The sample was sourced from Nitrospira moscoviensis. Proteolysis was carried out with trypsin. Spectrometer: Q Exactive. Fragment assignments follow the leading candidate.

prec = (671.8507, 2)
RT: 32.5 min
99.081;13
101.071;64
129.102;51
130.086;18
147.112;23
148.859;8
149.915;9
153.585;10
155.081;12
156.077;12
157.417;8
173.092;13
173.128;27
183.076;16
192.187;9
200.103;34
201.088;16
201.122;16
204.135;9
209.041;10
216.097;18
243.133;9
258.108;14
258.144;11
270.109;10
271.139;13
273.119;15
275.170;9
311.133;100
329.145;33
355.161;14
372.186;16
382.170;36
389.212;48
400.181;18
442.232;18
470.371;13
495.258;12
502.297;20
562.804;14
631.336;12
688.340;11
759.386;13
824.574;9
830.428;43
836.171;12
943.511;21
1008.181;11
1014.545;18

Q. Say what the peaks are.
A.
y1 +K	147.112
y2 +Q	275.170
y3 +N	389.212
y4 +I	502.297
y5 +E	631.336
y6 +Q	759.386
y7 +A	830.428
y8 +L	943.511
y9 +A	1014.545
b2 +EA	201.088
b3 +Q	329.145
b4 +A	400.181
y1-H2O	129.102
y1-NH3	130.086
y2-NH3	258.144
y3-NH3	372.186
y10-H2O 2+	562.804
b2-H2O	183.076
b3-H2O	311.133
b4-H2O	382.170
b5-H2O	495.258
a2	173.092
int(AQ)	200.103
int(EI)	243.133
int(QE)	258.108
int(AQA)	271.139
imm Q	101.071

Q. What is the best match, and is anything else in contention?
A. EAQALAQEINQK
How sure: confident, 99%

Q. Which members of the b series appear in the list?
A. b2, b3 and b4.

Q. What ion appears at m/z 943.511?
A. m/z 943.511 is identified as y8, representing the last 8 residues (LAQEINQK), charge 1+.

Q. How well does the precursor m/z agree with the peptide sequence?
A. Theoretical m/z 671.8517; mass error -1.5 ppm.

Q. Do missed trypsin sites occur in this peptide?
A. None present.